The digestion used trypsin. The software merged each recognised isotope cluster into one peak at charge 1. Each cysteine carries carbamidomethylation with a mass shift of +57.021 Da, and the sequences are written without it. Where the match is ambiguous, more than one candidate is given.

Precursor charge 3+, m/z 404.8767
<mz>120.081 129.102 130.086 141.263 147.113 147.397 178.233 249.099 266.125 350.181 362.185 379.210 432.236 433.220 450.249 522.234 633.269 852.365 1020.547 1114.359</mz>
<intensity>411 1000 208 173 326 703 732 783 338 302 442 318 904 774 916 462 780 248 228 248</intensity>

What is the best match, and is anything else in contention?
QHLALQCSQK
Conf.: very strong, 99%

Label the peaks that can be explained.
129.102 is y1-H2O | 450.249 is b4 | 432.236 is b4-H2O | 249.099 is b2-NH3 | 633.269 is y5-NH3 | 433.220 is b4-NH3 | 522.234 is y4 | 362.185 is b3-NH3 | 266.125 is b2 | 147.113 is y1 | 379.210 is b3 | 130.086 is y1-NH3

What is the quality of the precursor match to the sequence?
Computed m/z 404.8766, giving +0.1 ppm error.

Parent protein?
NFX1-type zinc finger-containing protein 1-like (LOC113498514, A0A7E5W1E6, Trichoplusia ni), residues 1229 to 1238.

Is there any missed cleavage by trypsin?
No, none.